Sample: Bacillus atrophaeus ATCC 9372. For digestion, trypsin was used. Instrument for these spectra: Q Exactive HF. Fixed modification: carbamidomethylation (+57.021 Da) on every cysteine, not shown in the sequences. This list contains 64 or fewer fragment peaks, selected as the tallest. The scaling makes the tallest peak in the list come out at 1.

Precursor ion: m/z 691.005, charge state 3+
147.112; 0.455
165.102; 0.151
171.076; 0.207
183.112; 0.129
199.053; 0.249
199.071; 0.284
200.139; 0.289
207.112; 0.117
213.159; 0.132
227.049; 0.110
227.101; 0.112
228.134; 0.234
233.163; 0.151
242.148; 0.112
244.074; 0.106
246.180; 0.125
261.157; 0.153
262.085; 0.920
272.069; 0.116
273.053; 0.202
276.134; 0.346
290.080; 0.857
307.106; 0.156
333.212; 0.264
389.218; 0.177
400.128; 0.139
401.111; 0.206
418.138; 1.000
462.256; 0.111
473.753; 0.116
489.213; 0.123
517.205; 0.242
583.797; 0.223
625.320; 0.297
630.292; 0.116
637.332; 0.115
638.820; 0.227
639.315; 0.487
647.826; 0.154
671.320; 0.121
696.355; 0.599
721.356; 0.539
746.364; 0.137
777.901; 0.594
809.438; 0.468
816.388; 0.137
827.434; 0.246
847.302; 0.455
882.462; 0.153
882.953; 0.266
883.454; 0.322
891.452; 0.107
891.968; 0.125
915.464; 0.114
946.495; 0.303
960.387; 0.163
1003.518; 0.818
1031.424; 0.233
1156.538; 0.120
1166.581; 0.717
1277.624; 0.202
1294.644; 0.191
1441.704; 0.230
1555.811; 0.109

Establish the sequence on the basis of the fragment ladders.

The 3+ precursor ion, m/z 691.005, has neutral mass 2069.993 Da.

In the y series, reading runs from the C-terminus and begins at water plus a proton (19.018):
y1 147.112: +128.094 = K
y2 246.180: +99.068 = V
y3 333.212: +87.032 = S
y4 462.256: +129.044 = E
y5 625.320: +163.064 = Y
y6 696.355: +71.035 = A
y7 809.438: +113.083 = L/I
y8 946.495: +137.057 = H
y9 1003.518: +57.023 = G
y10 1166.581: +163.063 = Y
y11 1294.644: +128.063 = Q
y12 1441.704: +147.060 = F
Gap from the last y ion to MH+: 629.30 = a stretch that the mass alone does not identify

b ions in order from the N-terminus, measured from a proton (1.007):
b2 290.080: +289.073 = a gap that could be C(+57.02) + E
b3 418.138: +128.058 = Q
b4 517.205: +99.067 = V
b5 630.292: +113.087 = L/I

These singly charged ions give only part of the sequence: <289.073>QVLFQYGHLAYESVK. Read L as L or I.

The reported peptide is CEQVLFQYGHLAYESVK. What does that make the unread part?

The gap of 289.073 is C[Carbamidomethyl]E, calculated 289.073.
The whole peptide comes to 2069.988 Da, against 2069.993 measured.

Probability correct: 99%
Annotated peaks:
147.112  y1
200.139  int(QV-CO)
213.159  int(VL)
228.134  int(QV)
233.163  int(LF-CO)
246.180  y2
261.157  int(LF)
262.085  a2
272.069  b2-H2O
276.134  int(FQ)
290.080  b2
333.212  y3
389.218  int(LFQ)
400.128  b3-H2O
401.111  b3-NH3
418.138  b3
462.256  y4
473.753  y8 2+
489.213  a4
517.205  b4
583.797  y10 2+
625.320  y5
630.292  b5
638.820  y11-H2O 2+
639.315  y11-NH3 2+
647.826  y11 2+
696.355  y6
721.356  y12 2+
777.901  y13 2+
809.438  y7
827.434  y14 2+
882.462  y15-H2O 2+
882.953  y15-NH3 2+
883.454  y15-NH3 2+ isotope
891.452  y15 2+
946.495  y8
1003.518  y9
1166.581  y10
1277.624  y11-NH3
1294.644  y11
1441.704  y12